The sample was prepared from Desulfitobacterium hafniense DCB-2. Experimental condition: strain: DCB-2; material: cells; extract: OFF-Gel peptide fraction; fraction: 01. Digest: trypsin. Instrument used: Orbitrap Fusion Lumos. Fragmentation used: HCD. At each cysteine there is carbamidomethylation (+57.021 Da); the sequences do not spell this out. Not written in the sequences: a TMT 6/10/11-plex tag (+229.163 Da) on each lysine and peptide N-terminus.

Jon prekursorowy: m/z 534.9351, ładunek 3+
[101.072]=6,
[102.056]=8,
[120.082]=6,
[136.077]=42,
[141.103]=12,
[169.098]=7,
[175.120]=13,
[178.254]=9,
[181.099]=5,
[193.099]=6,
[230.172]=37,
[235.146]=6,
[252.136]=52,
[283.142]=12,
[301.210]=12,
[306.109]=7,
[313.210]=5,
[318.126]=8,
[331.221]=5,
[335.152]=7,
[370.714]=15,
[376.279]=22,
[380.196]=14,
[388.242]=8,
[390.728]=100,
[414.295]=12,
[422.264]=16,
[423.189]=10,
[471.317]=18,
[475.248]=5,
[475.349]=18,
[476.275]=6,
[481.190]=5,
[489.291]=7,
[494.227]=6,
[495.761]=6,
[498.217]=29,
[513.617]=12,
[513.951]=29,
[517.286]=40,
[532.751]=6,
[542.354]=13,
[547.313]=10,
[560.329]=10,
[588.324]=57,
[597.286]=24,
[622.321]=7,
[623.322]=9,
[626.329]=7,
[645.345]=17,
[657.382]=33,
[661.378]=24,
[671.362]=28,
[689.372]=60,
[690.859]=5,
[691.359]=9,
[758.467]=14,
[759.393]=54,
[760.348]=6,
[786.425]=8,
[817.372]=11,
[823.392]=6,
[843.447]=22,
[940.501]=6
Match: AIGADEGYVYCR
Match confidence: high
Chemical formula: C67[13C]4H108N17[15N]O22S
Calculated monoisotopic mass: 1601.7711 Da
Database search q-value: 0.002
Observed mass: 1601.783 Da
Stretches of unproven order: none
Identified fragments:
136.077	immonium Y
230.172	intact tag
657.382	b5
498.217	y3
597.286	y4
843.447	b7
471.317	b3
175.120	y1
542.354	b4
414.295	b2
301.210	b1
817.372	y6
318.126	y2-NH3
102.056	immonium E
786.425	b6
335.152	y2
760.348	y5
481.190	y3-NH3